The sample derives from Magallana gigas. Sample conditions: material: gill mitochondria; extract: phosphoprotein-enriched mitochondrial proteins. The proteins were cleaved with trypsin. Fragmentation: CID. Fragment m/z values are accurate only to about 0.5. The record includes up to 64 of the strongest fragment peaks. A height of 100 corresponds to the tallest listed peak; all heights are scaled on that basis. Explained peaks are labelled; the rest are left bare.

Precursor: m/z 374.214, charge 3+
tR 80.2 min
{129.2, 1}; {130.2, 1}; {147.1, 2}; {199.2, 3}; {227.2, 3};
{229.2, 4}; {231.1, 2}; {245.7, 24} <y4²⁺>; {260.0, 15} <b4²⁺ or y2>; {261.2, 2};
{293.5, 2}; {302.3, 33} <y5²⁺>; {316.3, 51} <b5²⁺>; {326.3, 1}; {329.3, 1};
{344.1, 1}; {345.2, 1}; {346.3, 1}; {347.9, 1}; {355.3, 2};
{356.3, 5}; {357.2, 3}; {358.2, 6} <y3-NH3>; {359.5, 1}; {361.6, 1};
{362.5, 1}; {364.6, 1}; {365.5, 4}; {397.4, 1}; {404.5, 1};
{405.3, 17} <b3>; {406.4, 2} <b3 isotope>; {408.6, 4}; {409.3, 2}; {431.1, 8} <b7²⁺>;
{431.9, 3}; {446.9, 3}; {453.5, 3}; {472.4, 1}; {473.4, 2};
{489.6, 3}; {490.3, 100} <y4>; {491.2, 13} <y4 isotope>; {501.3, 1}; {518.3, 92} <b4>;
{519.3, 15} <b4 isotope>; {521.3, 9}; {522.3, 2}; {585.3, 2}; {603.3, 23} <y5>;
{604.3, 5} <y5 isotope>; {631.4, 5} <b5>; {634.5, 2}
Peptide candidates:
#1 KEFLLDDIK | 99%
Molecular formula: C52H85N11O16
Calculated monoisotopic mass: 1119.6176 Da
Share of listed intensity explained: 83%
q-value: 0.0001
Source protein: Myosin heavy chain, non-muscle (CGI_10008717, K1QXX7)
Position in protein: 68-76
Observed mass: 1119.620 Da
Order not fixed by the main ion series: K1-F3, I8-K9